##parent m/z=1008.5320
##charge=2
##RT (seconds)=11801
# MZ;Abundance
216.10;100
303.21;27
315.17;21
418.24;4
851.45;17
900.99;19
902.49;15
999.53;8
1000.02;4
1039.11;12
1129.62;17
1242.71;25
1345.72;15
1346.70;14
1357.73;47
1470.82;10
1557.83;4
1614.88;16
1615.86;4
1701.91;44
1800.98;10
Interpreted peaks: 216.10 (b_2) | 303.21 (y_2) | 315.17 (b_3) | 418.24 (y_3) | 851.45 (y_15 2+) | 900.99 (y_16 2+) | 902.49 (y_7) | 999.53 (precursor-H2O 2+) | 1000.02 (precursor-NH3 2+) | 1129.62 (y_9) | 1242.71 (y_10) | 1357.73 (y_11) | 1470.82 (y_12) | 1614.88 (y_14) | 1701.91 (y_15) | 1800.98 (y_16)
Candidate: SQVSGSIDLNLEELIDRK [almost certain, 99%]
Modified residues: none; Theoretical neutral mass: 2015.0535 Da; Error: -2.0 ppm; Backbone bonds with an ion: 10 of 17; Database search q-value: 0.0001; From protein: 3-oxoacyl-[acyl-carrier-protein] synthase 1 (fabB, Q88FC3); Neutral mass: 2015.049 Da

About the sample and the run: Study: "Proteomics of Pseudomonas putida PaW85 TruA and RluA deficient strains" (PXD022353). Biological source: Pseudomonas putida KT2440. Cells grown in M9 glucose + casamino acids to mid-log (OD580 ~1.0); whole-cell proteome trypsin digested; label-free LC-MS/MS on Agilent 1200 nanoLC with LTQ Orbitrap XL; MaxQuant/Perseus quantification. Conditions of this sample: strain: PaW85 (KT2440 isogenic); material: whole cells; genotype: truA deletion; medium: M9 glucose + casamino acids; time: mid-log phase. Protease used: trypsin. The peptides were measured on LTQ Orbitrap XL.